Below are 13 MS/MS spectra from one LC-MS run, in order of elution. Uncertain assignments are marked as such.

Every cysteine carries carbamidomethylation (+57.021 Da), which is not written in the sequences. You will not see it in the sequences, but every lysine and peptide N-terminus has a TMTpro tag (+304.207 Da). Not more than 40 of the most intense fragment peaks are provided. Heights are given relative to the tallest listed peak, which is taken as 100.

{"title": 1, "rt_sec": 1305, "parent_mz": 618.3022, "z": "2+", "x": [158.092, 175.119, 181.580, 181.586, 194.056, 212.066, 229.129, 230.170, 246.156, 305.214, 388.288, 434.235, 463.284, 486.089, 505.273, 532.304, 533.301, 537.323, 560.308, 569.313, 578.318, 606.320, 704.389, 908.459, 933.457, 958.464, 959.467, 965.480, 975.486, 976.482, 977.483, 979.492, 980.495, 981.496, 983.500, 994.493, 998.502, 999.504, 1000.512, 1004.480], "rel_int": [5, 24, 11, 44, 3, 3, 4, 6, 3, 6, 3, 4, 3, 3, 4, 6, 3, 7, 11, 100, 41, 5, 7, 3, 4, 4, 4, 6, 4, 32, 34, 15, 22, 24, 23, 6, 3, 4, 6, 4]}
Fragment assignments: 569.313: precursor-H3PO4++, 175.119: y1, 704.389: b5-H3PO4, 305.214: whole tag, 532.304: b3-H3PO4, 158.092: y1-NH3, 606.320: y6, 434.235: y4, 505.273: y5, 229.129: y2-NH3, 463.284: b2, 246.156: y2
Sequences that fit:
#1 SAS(+79.97)TASTAR (0.95)

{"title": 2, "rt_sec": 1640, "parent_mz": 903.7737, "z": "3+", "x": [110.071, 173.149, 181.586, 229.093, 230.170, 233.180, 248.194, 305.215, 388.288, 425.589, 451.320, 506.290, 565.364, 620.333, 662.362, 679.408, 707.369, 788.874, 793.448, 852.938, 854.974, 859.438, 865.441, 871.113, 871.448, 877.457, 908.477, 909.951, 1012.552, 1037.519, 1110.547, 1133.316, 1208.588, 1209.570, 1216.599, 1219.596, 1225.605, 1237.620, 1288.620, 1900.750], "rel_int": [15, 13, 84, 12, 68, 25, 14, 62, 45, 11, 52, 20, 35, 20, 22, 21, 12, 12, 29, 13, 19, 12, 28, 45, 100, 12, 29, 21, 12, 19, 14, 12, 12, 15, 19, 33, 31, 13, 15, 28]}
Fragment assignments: 871.448: precursor-H3PO4+++ 13C, 305.215: whole tag, 451.320: y1, 871.113: precursor-H3PO4+++, 565.364: y2, 793.448: y4, 908.477: y5, 662.362: b7-H3PO4++, 679.408: y3, 909.951: b11-H3PO4++, 620.333: b3, 506.290: b2, 1037.519: y6, 1288.620: y8, 110.071: immonium H, 1110.547: y14-H3PO4++, 707.369: b4
Sequences that fit:
#1 SNNSKS(+79.97)DNHEDNNNK (0.95)
#2 SNNS(+79.97)KSDNHEDNNNK (0.05)
The site of the modification is ambiguous.

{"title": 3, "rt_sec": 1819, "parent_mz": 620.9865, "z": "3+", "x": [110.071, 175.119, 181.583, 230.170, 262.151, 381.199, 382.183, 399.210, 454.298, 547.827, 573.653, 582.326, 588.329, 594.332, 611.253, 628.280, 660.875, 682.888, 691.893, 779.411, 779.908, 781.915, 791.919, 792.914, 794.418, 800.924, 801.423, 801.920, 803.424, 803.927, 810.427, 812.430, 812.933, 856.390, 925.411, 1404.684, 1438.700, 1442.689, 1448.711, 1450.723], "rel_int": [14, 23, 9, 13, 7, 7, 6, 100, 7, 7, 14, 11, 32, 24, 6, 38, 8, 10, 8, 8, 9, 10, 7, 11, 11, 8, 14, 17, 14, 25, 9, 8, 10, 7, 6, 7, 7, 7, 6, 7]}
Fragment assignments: 399.210: y3, 628.280: y5, 588.329: precursor-H3PO4+++, 175.119: y1, 110.071: immonium H, 682.888: b7-H3PO4++, 381.199: y3-H2O, 856.390: y7, 262.151: y2, 454.298: b3-H3PO4++, 382.183: y3-NH3, 611.253: y5-NH3, 925.411: y8-H3PO4
Sequences that fit:
#1 KTS(+79.97)LDNDHSR (0.95)
#2 KT(+79.97)SLDNDHSR (0.05)
The site of the modification is ambiguous.

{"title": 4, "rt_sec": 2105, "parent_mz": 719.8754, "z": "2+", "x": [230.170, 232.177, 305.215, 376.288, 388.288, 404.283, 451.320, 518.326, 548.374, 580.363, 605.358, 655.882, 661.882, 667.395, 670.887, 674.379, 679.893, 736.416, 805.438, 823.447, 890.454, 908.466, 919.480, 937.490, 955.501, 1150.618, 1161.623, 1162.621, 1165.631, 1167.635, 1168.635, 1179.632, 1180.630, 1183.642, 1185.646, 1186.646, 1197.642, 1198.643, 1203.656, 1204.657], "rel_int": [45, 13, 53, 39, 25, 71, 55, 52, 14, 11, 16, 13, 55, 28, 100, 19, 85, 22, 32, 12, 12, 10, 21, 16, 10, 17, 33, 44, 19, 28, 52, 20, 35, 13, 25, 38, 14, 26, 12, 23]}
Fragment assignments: 670.887: precursor-H3PO4++, 404.283: b1, 451.320: y1, 305.215: whole tag, 518.326: b2, 376.288: a1, 667.395: y3, 736.416: y4-H3PO4, 674.379: b4-H3PO4, 937.490: y6-H3PO4, 605.358: b3, 823.447: y5-H3PO4, 890.454: b6-H3PO4, 580.363: y2
Sequences that fit:
#1 VNSS(+79.97)SEK (0.98)

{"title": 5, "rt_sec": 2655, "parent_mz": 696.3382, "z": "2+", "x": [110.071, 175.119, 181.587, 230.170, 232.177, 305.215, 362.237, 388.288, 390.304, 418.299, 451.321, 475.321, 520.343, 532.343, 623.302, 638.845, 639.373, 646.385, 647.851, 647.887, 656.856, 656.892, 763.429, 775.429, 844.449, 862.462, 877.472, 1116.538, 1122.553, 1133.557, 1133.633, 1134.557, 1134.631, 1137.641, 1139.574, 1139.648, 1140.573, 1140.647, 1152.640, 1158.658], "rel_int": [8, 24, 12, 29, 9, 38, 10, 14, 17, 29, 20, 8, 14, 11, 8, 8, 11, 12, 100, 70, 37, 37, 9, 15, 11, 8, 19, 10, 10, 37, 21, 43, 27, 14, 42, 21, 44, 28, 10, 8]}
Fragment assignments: 305.215: whole tag, 175.119: y1, 362.237: b1, 475.321: b2
Sequences that fit:
#1 GLQS(+79.97)SSAAMR (0.50)
#2 GLQSS(+79.97)SAAMR (0.25)
#3 GLQSSS(+79.97)AAMR (0.15)
The site of the modification is ambiguous.

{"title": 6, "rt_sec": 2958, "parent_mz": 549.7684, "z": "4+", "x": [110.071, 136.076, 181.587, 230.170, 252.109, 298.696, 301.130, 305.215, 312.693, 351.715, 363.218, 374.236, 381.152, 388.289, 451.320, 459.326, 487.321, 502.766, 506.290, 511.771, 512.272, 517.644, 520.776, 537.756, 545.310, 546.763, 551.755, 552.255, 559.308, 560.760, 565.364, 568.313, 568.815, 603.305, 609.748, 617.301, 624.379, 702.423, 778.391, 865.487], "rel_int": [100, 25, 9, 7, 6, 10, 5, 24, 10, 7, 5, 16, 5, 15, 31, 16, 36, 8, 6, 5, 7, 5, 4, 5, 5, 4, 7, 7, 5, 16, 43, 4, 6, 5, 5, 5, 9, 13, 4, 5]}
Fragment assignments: 110.071: immonium H, 565.364: y2, 487.321: b2-H3PO4, 451.320: y1, 136.076: immonium Y, 305.215: whole tag, 560.760: b7-H3PO4++, 702.423: y3, 312.693: b3-H3PO4++, 624.379: b3-H3PO4, 351.715: y3++, 252.109: internal HN, 609.748: b7++, 617.301: b8-H3PO4++, 301.130: internal YH, 865.487: y4, 363.218: b4-H3PO4++
Sequences that fit:
#1 S(+79.97)IHTS(+79.97)NNIYHNK (0.90)
#2 S(+79.97)IHT(+79.97)SNNIYHNK (0.10)
The site of the modification is ambiguous.

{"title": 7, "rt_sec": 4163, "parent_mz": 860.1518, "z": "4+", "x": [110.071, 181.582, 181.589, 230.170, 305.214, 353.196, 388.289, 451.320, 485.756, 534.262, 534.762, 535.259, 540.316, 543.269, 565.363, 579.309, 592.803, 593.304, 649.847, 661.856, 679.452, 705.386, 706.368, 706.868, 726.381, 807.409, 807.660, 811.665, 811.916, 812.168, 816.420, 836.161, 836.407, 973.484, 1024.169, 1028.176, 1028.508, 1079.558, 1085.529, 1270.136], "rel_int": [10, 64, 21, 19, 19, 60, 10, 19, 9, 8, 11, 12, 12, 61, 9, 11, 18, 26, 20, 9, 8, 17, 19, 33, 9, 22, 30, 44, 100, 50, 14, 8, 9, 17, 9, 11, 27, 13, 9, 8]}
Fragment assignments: 543.269: b6++, 353.196: b3++, 593.304: b7++ 13C, 451.320: y1, 706.368: b9++, 305.214: whole tag, 592.803: b7++, 705.386: b3, 110.071: immonium H, 485.756: b5++, 565.363: y2, 1085.529: b6, 534.262: b6-H2O++
Sequences that fit:
#1 REDHQDVINIS(+79.97)S(+79.97)EENEERDINK (0.90)

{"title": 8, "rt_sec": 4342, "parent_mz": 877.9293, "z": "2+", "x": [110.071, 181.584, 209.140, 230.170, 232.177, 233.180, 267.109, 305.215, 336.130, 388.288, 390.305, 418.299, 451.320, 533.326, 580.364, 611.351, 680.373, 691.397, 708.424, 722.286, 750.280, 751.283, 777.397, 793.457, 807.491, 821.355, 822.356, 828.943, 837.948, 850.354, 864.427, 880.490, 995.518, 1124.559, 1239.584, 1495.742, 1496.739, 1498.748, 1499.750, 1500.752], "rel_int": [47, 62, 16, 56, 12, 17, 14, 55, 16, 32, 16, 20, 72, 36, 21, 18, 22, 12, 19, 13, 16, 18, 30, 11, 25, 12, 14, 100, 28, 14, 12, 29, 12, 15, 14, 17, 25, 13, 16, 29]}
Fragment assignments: 828.943: precursor-H3PO4++, 451.320: y1, 305.215: whole tag, 533.326: b2, 777.397: b4, 880.490: y5-H3PO4, 680.373: y3-H3PO4, 418.299: b1, 611.351: y2, 390.305: a1, 1124.559: y7-H3PO4, 1239.584: y8-H3PO4, 995.518: y6-H3PO4, 864.427: b5, 793.457: y4-H3PO4
Sequences that fit:
#1 IDEDSLS(+79.97)CK (0.99)

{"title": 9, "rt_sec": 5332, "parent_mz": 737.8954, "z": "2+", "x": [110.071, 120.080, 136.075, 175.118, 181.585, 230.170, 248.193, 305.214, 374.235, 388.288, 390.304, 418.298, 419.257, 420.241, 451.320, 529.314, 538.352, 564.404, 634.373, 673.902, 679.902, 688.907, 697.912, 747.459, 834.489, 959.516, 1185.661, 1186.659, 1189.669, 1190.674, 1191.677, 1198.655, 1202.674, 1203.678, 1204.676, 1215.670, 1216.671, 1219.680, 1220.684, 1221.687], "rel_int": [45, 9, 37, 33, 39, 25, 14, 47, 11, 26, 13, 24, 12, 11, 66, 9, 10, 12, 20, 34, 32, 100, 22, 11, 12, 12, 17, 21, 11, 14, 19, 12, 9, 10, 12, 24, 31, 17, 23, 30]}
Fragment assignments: 688.907: precursor-H3PO4++, 305.214: whole tag, 175.118: y1, 418.298: b1, 634.373: b3, 390.304: a1, 834.489: b5, 959.516: y9-H3PO4, 747.459: b4
Sequences that fit:
#1 ISEISSS(+79.97)LVR (0.50)
#2 ISEISS(+79.97)SLVR (0.45)
#3 ISEIS(+79.97)SSLVR (0.05)
The site of the modification is ambiguous.

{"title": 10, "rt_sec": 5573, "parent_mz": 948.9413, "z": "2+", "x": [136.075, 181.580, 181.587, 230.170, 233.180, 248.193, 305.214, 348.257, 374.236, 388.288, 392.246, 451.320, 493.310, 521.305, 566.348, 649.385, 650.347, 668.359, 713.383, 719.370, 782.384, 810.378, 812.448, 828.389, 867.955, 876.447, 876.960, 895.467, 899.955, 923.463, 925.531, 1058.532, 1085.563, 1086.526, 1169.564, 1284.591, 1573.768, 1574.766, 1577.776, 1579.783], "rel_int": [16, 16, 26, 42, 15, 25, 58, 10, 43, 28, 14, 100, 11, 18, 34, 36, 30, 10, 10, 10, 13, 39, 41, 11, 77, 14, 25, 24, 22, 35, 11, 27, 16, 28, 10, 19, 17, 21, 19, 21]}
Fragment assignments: 451.320: y1, 305.214: whole tag, 812.448: y4-CH4SO, 810.378: b4-H3PO4, 649.385: y3-CH4SO, 923.463: b5-H3PO4, 566.348: y2, 650.347: b3-H3PO4, 1086.526: b6-H3PO4, 899.955: precursor-H3PO4++, 521.305: b2-H3PO4, 136.075: immonium Y, 1085.563: y6-CH4SO, 876.447: y4, 925.531: y5-CH4SO, 713.383: y3
Sequences that fit:
#1 S(+79.97)FECIYM(+15.99)DK (0.99)

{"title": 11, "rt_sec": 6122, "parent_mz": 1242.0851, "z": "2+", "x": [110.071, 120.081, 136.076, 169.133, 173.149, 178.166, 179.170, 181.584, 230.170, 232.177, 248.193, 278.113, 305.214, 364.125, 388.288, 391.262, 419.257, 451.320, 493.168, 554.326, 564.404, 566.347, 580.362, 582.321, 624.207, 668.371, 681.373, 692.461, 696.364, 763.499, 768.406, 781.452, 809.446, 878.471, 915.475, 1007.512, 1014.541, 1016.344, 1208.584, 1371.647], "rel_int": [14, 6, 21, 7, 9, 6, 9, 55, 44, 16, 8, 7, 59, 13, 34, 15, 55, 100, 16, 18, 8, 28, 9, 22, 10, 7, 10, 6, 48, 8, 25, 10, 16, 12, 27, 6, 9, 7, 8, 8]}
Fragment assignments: 451.320: y1, 305.214: whole tag, 419.257: b1, 696.364: b3, 566.347: y2, 915.475: y5, 768.406: y4, 582.321: b2, 136.076: immonium Y, 554.326: a2, 809.446: b4, 391.262: a1, 878.471: b5-H3PO4, 681.373: y3, 781.452: a4, 1014.541: y6, 1208.584: b8-H3PO4, 1371.647: b9-H3PO4, 668.371: a3, 278.113: internal YN, 120.081: immonium F, 1007.512: b6-H3PO4
Sequences that fit:
#1 NYNIS(+79.97)ESNYVFSDDK (0.75)
#2 NYNISES(+79.97)NYVFSDDK (0.25)
The site of the modification is ambiguous.

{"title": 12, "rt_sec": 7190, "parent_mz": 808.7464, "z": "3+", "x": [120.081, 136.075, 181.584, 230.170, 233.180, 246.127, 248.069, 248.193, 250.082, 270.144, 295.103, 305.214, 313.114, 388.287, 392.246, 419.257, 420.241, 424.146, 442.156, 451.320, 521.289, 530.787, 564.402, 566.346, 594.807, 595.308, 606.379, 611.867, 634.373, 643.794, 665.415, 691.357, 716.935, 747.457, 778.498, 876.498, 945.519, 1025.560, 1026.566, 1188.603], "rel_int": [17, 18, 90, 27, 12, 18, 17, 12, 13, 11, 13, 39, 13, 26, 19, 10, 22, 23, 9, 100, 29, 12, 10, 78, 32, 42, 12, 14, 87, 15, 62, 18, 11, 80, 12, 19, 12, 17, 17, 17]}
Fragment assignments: 451.320: y1, 634.373: b3, 747.457: b4, 566.346: y2, 665.415: y3, 305.214: whole tag, 521.289: b2, 420.241: b1, 392.246: a1, 876.498: b5, 248.069: internal SC, 1188.603: b8-H3PO4, 1026.566: y6 13C, 1025.560: y6, 606.379: a3, 778.498: y4, 945.519: b6-H3PO4
Sequences that fit:
#1 DTIIES(+79.97)NEISCIVDK (0.99)

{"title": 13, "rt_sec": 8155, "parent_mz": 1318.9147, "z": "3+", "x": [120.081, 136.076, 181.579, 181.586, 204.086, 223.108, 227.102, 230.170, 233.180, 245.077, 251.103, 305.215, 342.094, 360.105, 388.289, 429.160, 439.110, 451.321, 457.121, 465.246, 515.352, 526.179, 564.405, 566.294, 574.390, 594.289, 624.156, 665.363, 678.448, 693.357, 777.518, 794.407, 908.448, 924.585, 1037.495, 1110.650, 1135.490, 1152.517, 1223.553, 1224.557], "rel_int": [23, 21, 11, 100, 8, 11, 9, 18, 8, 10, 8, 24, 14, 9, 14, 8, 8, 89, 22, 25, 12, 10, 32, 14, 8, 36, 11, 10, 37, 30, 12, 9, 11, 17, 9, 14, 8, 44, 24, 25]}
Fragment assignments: 451.321: y1, 1152.517: b7, 678.448: y3, 594.289: b2, 564.405: y2, 693.357: b3, 465.246: b1, 1224.557: b8 13C, 1223.553: b8, 305.215: whole tag, 120.081: immonium F, 136.076: immonium Y, 924.585: y5, 1110.650: y7, 566.294: a2, 342.094: internal DED-H2O, 777.518: y4, 624.156: internal PS(+79.97)DED, 223.108: internal SY-CO, 908.448: b5, 665.363: a3, 245.077: internal ED, 794.407: b4, 360.105: internal DED, 1037.495: b6, 251.103: internal SY, 1135.490: b7-NH3
Sequences that fit:
#1 CEVTNEDAPS(+79.97)DEDISYEDDFEGEFVNLK (0.50)
#2 CEVTNEDAPSDEDIS(+79.97)YEDDFEGEFVNLK (0.40)
#3 CEVTNEDAPSDEDISY(+79.97)EDDFEGEFVNLK (0.10)
The site of the modification is ambiguous.

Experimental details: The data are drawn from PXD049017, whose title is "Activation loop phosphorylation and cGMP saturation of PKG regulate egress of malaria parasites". The biological source of the sample is Plasmodium falciparum 3D7. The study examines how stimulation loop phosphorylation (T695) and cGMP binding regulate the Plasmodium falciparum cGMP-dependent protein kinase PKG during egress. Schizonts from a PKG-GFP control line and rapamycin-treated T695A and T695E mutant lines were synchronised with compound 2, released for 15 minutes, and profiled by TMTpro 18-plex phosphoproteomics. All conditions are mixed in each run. Recorded for this sample: strain: 3D7; material: schizonts; treatment: compound 2 for 2 h then washout for 15 min; extract: phosphopeptides (SMOAC TiO2 and Fe-NTA), high pH reversed-phase fraction; tmt mix: PKG-GFP control, pkg T695A and pkg T695E lines (rapamycin treated), 3 biological x 2 technical replicates; fraction: 4. Digest: trypsin. Spectra were recorded on Orbitrap Eclipse using HCD fragmentation.